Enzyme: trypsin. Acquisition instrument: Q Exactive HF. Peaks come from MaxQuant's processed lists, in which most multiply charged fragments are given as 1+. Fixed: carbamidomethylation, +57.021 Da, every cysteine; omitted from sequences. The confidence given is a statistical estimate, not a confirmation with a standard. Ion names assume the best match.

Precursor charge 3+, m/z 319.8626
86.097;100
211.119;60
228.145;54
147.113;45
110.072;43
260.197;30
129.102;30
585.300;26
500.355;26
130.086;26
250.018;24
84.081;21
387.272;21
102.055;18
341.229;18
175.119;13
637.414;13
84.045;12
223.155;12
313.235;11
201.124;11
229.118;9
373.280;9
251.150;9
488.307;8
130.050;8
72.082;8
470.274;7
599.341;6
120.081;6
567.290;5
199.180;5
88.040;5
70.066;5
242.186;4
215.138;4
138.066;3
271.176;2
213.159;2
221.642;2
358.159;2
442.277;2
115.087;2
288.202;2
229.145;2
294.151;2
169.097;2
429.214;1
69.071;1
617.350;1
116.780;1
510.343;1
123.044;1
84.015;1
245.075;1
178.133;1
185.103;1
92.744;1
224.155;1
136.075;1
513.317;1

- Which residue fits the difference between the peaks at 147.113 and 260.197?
  Gap 113.084: leucine or isoleucine (L/I), residue mass 113.084.

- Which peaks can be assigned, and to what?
  y(1) +K at 147.113, y(2) +L at 260.197, y(3) +L at 373.280, y(4) +D at 488.307, y(5) +E at 617.350, b(2) +AR at 228.145, b(3) +I at 341.229, b(4) +E at 470.274, b(5) +D at 585.300, y(1)-H2O at 129.102, y(1)-NH3 at 130.086, y(2)-H2O at 242.186, y(5)-H2O at 599.341, b(2)-NH3 at 211.119, b(5)-H2O at 567.290, a(3) at 313.235, a(4) at 442.277, DL-CO internal at 201.124, DL internal at 229.118, ED internal at 245.075, IED internal at 358.159, immonium E-H2O at 84.045, immonium K-NH3 at 84.081, immonium L/I at 86.097, immonium D at 88.040, immonium E at 102.055

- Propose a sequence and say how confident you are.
  ARIEDLLK (99%)